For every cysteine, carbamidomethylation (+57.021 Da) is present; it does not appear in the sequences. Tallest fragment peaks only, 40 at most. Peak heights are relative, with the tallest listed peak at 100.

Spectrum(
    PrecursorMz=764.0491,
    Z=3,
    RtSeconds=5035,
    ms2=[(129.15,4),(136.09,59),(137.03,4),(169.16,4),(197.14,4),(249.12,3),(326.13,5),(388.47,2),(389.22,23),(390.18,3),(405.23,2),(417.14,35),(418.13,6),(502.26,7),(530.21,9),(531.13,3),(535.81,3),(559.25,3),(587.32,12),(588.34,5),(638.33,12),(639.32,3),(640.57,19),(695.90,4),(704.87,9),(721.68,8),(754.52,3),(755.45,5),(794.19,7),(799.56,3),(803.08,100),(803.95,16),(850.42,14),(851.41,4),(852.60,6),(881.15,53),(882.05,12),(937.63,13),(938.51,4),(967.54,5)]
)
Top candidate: (pyro)-QAAYIGVPVEGPFKPDHYRY (high)
PTMs: cyclisation to pyroglutamate on the N-terminus | Chemical formula: C109H152N26O29 | Calculated mass: 2289.1219 Da | Precursor error: +1.6 ppm | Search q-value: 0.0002 | Source protein: Adenosylhomocysteinase (ahcY, A0ABU5LNU6) | Observed mass: 2289.125 Da | Residues whose order the peaks leave open: Q1-Y4, G11-K14, P15-D16, H17-Y20
Identified fragments: {"Imm-Y": 136.09, "a4": 389.22, "b4": 417.14, "b4 isotope": 418.13, "a5": 502.26, "b5": 530.21, "b5 isotope": 531.13, "a6": 559.25, "b6": 587.32, "b6 isotope": 588.34, "y4": 638.33, "y4 isotope": 639.32, "y10++": 640.57, "y11-H2O++": 695.90, "y11++": 704.87, "y12++": 754.52, "a8": 755.45, "y13++": 803.08, "y6": 850.42, "y6 isotope": 851.41, "y14++": 852.60, "y15++": 881.15, "y16++": 937.63}

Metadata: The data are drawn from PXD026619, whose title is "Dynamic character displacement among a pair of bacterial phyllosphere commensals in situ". Species listed for the study: Rhizobium sp. Leaf68 and Sphingomonas sp. Leaf257. Digest: trypsin. Fragmentation by HCD; spectra measured on Orbitrap Fusion. Low-resolution MS/MS; allow 0.5 m/z on fragment masses.